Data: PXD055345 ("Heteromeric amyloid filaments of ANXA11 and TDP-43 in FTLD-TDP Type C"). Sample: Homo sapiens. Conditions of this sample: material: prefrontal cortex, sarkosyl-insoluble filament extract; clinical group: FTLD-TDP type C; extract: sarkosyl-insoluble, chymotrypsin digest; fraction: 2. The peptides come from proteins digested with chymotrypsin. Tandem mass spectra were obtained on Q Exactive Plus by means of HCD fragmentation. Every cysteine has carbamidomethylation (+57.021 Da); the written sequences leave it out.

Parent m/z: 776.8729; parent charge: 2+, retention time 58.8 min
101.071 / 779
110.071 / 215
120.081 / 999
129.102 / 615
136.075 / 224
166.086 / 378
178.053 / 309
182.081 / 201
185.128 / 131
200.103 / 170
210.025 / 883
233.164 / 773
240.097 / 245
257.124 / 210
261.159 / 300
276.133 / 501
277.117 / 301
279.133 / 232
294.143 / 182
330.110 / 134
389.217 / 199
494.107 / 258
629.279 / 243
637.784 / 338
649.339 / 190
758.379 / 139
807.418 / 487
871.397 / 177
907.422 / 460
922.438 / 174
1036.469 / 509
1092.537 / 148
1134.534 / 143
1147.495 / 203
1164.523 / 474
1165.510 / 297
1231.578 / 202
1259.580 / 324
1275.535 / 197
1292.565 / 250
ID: LFQQEEERQAQF
Match confidence: firm, 99%
Next best: none close
Modifications: none
Chemical formula: C68H101N19O23
Theoretical neutral mass: 1551.7318 Da
Mass error: -0.3 ppm
Cleavages seen: 7 of 11
Taxon: Homo sapiens
Precursor neutral mass: 1551.731 Da
Residues whose order the peaks leave open: L1-F2, R8-A10
Assignments:
120.081: immonium F
101.071: immonium Q
233.164: a2
1036.469: y8
276.133: y2-H2O
1164.523: y9
907.422: y7
166.086: y1
637.784: y10-H2O^2
1259.580: b10
277.117: y2-NH3
261.159: b2
1292.565: y10
257.124: QQ internal
1147.495: y9-NH3
389.217: b3
1275.535: y10-NH3
649.339: y5
294.143: y2
200.103: QA internal